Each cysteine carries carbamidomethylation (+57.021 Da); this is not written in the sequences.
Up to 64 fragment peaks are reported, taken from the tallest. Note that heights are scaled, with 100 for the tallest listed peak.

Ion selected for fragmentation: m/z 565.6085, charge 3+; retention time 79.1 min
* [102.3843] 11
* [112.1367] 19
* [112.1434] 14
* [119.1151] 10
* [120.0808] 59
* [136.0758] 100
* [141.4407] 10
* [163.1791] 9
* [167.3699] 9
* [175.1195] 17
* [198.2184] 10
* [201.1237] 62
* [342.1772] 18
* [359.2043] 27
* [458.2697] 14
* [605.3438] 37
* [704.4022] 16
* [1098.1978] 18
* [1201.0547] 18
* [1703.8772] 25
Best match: DLSDYFSYVFVPSR
Posterior probability: 90%
PTMs: none; Formula: C80H111N17O24; Explained intensity: 70%; Protein: Lipoprotein (TPE_2204, S6A1H5); Measured neutral mass: 1693.804 Da
Annotated peaks:
175.1195,y1+
359.2043,y3+
458.2697,y4+
605.3438,y5+
704.4022,y6+
342.1772,y3-NH3+
201.1237,a2+
120.0808,imm F
136.0758,imm Y

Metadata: Conditions of this sample: organism: Treponema pedis; material: cell pellet. For digestion, trypsin was used. What were the spectra measured on? Q Exactive.